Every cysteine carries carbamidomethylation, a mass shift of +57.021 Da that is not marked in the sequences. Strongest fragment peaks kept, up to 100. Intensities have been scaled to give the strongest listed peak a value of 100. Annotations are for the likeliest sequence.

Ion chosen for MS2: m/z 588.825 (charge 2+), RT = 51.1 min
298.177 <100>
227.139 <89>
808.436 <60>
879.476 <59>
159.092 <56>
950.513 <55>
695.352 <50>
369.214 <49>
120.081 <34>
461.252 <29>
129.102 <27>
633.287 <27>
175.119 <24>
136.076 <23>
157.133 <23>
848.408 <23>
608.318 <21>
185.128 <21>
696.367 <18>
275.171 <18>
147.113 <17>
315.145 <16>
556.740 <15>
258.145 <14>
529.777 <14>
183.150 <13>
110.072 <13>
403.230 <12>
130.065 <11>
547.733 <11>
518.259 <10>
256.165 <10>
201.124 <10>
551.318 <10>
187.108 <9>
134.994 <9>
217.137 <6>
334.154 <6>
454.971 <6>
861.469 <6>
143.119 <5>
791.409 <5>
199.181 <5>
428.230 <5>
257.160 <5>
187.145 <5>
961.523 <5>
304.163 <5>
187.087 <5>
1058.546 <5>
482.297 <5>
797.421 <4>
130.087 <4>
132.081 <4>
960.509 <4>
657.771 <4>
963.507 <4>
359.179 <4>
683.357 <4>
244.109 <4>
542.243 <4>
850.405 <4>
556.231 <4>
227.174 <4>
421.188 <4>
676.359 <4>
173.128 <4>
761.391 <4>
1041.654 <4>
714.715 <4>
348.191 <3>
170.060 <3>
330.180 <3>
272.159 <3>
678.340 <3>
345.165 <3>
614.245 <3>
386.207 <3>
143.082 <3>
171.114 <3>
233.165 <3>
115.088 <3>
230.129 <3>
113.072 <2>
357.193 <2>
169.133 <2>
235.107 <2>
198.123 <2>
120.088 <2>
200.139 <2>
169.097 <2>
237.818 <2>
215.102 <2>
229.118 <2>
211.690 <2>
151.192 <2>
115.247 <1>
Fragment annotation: 115.088 is int(AA-CO), 120.081 is imm. F, 129.102 is y1-H2O, 130.087 is y1-NH3, 143.082 is int(AA), 147.113 is y1, 157.133 is int(IA-CO), 159.092 is imm. W, 173.128 is int(LS-CO), 185.128 is int(IA), 201.124 is int(LS), 227.139 is b2, 235.107 is int(SF), 256.165 is int(IAA), 257.160 is y2-H2O, 258.145 is y2-NH3, 272.159 is int(ALS), 275.171 is y2, 298.177 is b3, 315.145 is int(WQ), 330.180 is int(LSF-H2O), 334.154 is int(FW), 348.191 is int(LSF), 369.214 is b4, 421.188 is int(SFW), 461.252 is y3, 482.297 is b5, 551.318 is b6-H2O, 608.318 is y4, 695.352 is y5, 791.409 is y6-NH3, 808.436 is y6, 861.469 is y7-H2O, 879.476 is y7, 950.513 is y8
Top hit: (+42.01)-AIAALSFWQK
Certainty: very high, 99%
Modified residues: acetylation on the N-terminus
Chemical formula: C57H85N13O14
Calculated mass: 1175.6339 Da
Share of listed intensity explained: 68%
Bond coverage: 8 of 9
Organism: Homo sapiens

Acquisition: Organism(s): Homo sapiens. Enzyme used for proteolysis: trypsin. Fragment ions were generated by HCD.